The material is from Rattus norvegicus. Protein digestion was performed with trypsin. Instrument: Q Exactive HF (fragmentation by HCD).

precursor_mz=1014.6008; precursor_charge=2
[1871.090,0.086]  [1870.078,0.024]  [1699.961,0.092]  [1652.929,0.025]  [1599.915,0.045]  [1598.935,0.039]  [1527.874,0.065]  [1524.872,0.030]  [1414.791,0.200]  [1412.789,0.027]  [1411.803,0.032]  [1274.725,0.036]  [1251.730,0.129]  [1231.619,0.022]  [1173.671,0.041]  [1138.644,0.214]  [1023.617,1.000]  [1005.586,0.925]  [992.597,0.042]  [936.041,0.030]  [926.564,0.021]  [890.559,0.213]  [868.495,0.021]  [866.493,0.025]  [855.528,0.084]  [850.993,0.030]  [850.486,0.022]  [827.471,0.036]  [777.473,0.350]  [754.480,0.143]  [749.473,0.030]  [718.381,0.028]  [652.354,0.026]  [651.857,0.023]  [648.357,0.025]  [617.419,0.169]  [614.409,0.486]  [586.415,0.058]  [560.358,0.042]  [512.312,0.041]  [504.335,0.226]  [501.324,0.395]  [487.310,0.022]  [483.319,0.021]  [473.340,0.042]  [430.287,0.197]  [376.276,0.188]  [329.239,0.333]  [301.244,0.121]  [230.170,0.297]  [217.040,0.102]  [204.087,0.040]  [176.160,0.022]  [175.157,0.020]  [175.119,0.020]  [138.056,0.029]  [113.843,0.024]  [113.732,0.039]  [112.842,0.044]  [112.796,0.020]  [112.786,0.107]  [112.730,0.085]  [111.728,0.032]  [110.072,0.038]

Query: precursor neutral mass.
From (m/z − 1.00728) × 2 we get 2027.187 Da.

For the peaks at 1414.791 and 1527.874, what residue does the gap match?
A difference of 113.083 is observed; it matches leucine or isoleucine (L/I), residue mass 113.084.

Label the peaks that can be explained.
{"1023.617": "y7", "1005.586": "b7", "614.409": "b4", "501.324": "b3", "777.473": "b5", "329.239": "b1", "230.170": "whole tag", "504.335": "y2", "1138.644": "y8", "890.559": "b6", "1414.791": "y10", "430.287": "b2", "376.276": "y1", "617.419": "y3", "754.480": "y4", "1251.730": "y9", "301.244": "a1", "1699.961": "y13", "855.528": "y5", "1527.874": "y11", "586.415": "a4", "1173.671": "b9", "512.312": "y7(2+)", "110.072": "immonium H", "1274.725": "b10", "850.993": "y13(2+) M+1", "1524.872": "b12", "749.473": "a5", "1652.929": "b13", "850.486": "y13(2+)", "487.310": "y2-NH3", "483.319": "b3-H2O", "926.564": "y6"}

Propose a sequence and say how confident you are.
1. [+229.1629]-VTAIYIDPATHLQK[+229.1629], 99%

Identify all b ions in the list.
b1, b2, b3, b4, b5, b6, b7, b9, b10, b12 and b13.

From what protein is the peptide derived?
Fatty acid synthase (Fasn, P12785), residues 1053 to 1066.

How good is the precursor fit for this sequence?
The calculated m/z comes out at 1014.5983, for an error of +2.4 ppm.